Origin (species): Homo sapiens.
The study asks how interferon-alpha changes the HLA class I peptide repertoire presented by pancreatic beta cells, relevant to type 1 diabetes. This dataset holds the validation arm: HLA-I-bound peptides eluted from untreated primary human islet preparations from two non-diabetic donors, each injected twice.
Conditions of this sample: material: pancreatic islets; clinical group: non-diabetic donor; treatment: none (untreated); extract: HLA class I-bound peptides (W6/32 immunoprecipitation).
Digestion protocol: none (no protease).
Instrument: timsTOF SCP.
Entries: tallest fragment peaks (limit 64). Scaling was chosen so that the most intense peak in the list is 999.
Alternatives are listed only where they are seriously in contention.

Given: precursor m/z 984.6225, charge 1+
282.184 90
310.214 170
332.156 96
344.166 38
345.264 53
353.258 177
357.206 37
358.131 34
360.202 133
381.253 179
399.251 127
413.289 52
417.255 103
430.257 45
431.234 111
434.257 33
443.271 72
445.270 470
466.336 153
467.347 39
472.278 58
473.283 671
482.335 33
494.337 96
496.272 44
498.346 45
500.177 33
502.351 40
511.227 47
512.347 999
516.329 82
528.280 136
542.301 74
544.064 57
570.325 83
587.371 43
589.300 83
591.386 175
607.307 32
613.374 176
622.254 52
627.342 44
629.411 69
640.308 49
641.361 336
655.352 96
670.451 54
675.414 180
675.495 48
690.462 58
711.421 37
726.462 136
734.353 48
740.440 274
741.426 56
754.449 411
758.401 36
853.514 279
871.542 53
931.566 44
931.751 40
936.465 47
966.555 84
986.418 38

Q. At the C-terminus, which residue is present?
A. Leucine or isoleucine (L/I).

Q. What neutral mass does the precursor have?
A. A neutral mass of 983.615 Da follows from (m/z − 1.00728) × 1.

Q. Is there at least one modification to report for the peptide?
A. Negative.

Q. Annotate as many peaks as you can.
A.
282.184: internal-PAL
310.214: b3
381.253: internal-PALV
431.234: internal-VYPA
473.283: b4
512.347: y5
528.280: internal-PVYPA
570.325: b5
613.374: a6
641.361: b6
675.414: y6
726.462: a7
754.449: b7
853.514: b8
871.542: y8

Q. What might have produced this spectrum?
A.
- LPVYPALVI | very high, 99%

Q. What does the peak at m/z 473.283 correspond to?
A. The ion at m/z 473.283 is b4, corresponding to the first 4 residues (LPVY), charge 1+.

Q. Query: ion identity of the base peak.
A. You are looking at y5 at m/z 512.347, which corresponds to the last 5 residues (PALVI), charge 1+.

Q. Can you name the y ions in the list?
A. y5, y6 and y8.